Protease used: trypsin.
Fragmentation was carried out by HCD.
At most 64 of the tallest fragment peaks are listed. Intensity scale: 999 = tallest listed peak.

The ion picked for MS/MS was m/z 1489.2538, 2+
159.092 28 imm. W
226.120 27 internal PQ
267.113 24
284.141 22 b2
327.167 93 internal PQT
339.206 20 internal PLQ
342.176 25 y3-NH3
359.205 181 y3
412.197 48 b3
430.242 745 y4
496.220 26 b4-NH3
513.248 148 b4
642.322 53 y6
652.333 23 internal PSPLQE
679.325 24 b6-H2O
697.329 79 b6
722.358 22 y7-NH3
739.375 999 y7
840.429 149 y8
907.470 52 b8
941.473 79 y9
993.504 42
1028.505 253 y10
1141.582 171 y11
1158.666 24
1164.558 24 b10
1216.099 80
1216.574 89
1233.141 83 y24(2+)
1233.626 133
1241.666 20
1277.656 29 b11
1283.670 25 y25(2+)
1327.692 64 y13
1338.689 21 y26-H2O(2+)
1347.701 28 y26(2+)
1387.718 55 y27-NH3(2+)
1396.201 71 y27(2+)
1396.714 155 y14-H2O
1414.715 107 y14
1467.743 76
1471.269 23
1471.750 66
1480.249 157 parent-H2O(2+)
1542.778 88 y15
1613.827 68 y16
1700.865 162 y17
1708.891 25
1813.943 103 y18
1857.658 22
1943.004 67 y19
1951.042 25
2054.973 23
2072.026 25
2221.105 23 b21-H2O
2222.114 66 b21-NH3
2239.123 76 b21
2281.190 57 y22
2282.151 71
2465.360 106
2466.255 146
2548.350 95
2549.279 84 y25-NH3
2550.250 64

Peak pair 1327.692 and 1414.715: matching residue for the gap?
The separation is 87.023, consistent with serine (S) at residue mass 87.032.

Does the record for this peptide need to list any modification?
No, there is none to report.

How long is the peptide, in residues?
Residues: 28.

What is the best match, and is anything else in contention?
1) WPQTPSPLQELSAQSSVLSTTPPDAPSR [0.99]

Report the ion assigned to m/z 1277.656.
m/z 1277.656 represents b11, namely the first 11 residues (WPQTPSPLQEL), charge 1+.